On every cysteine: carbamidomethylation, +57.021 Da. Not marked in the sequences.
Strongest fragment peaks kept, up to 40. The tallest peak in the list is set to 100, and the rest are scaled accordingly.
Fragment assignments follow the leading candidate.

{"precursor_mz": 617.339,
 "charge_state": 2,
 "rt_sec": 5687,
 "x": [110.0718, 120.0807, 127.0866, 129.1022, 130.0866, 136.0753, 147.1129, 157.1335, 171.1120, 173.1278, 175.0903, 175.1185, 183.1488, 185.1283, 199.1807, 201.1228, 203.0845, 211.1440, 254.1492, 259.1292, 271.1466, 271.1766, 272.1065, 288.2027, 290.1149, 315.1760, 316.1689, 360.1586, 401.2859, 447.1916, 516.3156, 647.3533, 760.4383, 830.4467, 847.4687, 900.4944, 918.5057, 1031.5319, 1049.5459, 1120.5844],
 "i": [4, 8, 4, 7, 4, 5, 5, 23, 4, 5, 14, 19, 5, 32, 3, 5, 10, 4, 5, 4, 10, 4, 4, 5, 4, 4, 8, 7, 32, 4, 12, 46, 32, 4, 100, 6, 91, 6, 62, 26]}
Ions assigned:
a2 157.1335
int SI-28 173.1278
int AM-28 175.0903
y1 175.1185
b2 185.1283
int SI 201.1228
int AM 203.0845
y2-17 271.1766
int MAS-18 272.1065
y2 288.2027
int MAS 290.1149
y5-18^2 315.1760
b3 316.1689
int IMD 360.1586
y3 401.2859
int SIMD 447.1916
y4 516.3156
y5 647.3533
y6 760.4383
y7-17 830.4467
y7 847.4687
y8-18 900.4944
y8 918.5057
y9-18 1031.5319
y9 1049.5459
y10 1120.5844
Peptide: LAMASIMDILR (firm)
Modified residues: none
Formula: C53H96N14O15S2
Calculated mass: 1232.6621 Da
Explained intensity: 89%
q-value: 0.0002
Protein match: Scavenger receptor class B member 1 (LOC409228, A0A7M7MW32)
Residues: 166-176
Species: Apis mellifera
Precursor neutral mass: 1232.663 Da

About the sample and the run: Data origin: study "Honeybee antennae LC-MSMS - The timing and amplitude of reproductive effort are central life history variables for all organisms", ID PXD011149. Species sampled: Apis mellifera. The protease used was trypsin. Measurements were performed with Q Exactive as the instrument.